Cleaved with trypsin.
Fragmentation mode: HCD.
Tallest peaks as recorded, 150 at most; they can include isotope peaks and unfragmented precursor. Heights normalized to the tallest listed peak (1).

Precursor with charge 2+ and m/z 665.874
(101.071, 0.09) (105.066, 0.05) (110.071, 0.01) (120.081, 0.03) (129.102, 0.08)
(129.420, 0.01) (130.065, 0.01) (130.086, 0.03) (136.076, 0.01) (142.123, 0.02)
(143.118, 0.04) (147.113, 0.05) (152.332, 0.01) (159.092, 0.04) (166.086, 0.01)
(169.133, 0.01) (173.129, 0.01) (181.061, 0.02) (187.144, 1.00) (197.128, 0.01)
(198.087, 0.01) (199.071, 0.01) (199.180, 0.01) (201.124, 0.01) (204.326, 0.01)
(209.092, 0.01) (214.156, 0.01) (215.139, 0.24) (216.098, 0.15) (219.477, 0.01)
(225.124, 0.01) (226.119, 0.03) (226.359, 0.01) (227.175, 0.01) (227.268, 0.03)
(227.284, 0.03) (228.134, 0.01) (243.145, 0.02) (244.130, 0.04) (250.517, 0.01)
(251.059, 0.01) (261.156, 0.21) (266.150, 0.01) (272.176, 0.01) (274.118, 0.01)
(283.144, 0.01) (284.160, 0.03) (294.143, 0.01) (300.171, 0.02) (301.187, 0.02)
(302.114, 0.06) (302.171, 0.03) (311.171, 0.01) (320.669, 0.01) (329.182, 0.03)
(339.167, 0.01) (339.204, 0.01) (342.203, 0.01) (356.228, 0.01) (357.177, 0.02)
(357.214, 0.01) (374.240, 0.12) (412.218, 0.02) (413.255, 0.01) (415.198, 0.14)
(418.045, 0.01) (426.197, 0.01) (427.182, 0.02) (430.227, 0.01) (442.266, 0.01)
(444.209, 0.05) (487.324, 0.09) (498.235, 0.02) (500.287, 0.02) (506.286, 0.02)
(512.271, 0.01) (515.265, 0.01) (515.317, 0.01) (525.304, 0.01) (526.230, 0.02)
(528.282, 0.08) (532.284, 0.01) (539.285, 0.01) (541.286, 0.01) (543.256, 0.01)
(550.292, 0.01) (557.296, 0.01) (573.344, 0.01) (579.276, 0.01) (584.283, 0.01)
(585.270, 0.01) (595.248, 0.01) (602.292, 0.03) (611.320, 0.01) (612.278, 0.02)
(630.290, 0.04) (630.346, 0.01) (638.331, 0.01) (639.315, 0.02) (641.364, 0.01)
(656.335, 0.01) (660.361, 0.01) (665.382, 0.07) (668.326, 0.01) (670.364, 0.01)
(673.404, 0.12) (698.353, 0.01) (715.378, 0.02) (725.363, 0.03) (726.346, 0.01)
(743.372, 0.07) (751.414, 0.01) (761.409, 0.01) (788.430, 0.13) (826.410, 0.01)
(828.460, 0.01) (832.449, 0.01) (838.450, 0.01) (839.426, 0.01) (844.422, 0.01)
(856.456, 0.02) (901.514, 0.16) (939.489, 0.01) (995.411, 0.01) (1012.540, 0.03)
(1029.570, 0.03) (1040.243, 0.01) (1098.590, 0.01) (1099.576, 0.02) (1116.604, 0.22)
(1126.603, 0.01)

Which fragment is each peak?
101.071 [Imm-Q] | 129.102 [y1-H2O] | 130.086 [y1-NH3] | 147.113 [y1] | 159.092 [Imm-W] | 173.129 [internal LS-CO] | 187.144 [a2] | 197.128 [b2-H2O] | 198.087 [internal SQ-H2O] | 199.180 [internal LI-CO] | 201.124 [internal LS] | 215.139 [b2] | 216.098 [internal SQ] | 227.175 [internal LI] | 228.134 [internal IN] | 243.145 [y2-H2O] | 244.130 [y2-NH3] | 261.156 [y2] | 272.176 [internal WL-CO] | 274.118 [internal DW-CO] | 284.160 [b3-H2O] | 300.171 [internal WL] | 302.114 [internal DW] | 302.171 [b3] | 311.171 [internal LSQ-H2O] | 329.182 [internal LSQ] | 356.228 [y3-H2O] | 357.177 [internal QLD] | 357.214 [y3-NH3] | 374.240 [y3] | 412.218 [b4-H2O] | 413.255 [internal WLI] | 415.198 [internal LDW] | 430.227 [b4] | 442.266 [internal LSQL] | 444.209 [internal SQLD] | 487.324 [y4] | 506.286 [y8-H2O 2+] | 525.304 [b5-H2O] | 528.282 [internal LDWL] | 543.256 [internal QLDW] | 550.292 [y9-NH3 2+] | 673.404 [y5] | 788.430 [y6] | 826.410 [b7-H2O] | 844.422 [b7] | 901.514 [y7] | 939.489 [b8-H2O] | 1012.540 [y8-NH3] | 1029.570 [y8] | 1098.590 [y9-H2O] | 1099.576 [y9-NH3] | 1116.604 [y9]

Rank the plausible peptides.
TLSQLDWLINK
Posterior probability: 99%